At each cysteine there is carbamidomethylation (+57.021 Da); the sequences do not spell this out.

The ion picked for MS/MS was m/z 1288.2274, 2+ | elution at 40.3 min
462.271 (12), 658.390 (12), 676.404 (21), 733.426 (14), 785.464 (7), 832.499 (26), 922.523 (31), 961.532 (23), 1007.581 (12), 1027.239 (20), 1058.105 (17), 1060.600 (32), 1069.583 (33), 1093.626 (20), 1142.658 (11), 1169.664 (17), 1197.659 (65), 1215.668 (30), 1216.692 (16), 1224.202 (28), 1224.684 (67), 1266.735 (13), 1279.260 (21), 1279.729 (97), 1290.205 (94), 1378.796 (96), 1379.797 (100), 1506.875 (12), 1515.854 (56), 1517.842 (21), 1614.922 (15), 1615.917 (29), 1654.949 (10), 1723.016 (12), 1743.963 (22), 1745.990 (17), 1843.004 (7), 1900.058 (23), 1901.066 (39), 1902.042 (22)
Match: KYVATLGVEVHPLVFHTNRGPIK (0.99)
Theoretical neutral mass: 2574.4435 Da
Bonds covered: 11 of 22
Taxon: Homo sapiens
Neutral mass: 2574.440 Da
Interpreted peaks:
b4 462.271
b6-H2O 658.390
b6 676.404
b7 733.426
y7 785.464
b8 832.499
y8 922.523
b9 961.532
b10 1060.600
y9 1069.583
y21++ 1142.658
a11 1169.664
b11 1197.659
y22-NH3++ 1215.668
precursor-NH3++ 1279.729
y12 1378.796
y12 M+1 1379.797
b14 1506.875
y13 1515.854
y14 1614.922
y14 M+1 1615.917
y15 1743.963
y17 1900.058
y17 M+1 1901.066

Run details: Derived from Homo sapiens. Proteins were proteolysed with trypsin. Fragmentation was carried out by HCD.